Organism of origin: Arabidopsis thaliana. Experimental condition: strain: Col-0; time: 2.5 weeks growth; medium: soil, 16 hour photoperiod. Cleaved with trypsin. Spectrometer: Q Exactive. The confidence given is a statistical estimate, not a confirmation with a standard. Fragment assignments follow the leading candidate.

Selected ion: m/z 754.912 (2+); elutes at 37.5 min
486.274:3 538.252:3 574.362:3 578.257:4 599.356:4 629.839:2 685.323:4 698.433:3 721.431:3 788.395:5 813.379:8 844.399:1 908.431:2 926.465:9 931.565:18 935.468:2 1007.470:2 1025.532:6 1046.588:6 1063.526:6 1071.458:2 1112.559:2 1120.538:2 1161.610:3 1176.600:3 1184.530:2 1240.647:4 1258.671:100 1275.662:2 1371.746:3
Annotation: y11 (1258.671), y8 (931.565), y9 (1046.588), b9 (1063.526), b7 (788.395), y11-18 (1240.647), int PLFQL (599.356), int PDDPLF (685.323), b5 (578.257), b10 (1176.600), int PLFQ (486.274), y12 (1371.746), y5 (574.362), int PDDPL (538.252), y6 (721.431), y10 (1161.610), y11^2+ (629.839), b11 (1275.662), b8 (935.468)
Best match: HLPDDPLFQLVSK (high, 99%)
Monoisotopic mass: 1507.8035 Da; Explained intensity: 82%; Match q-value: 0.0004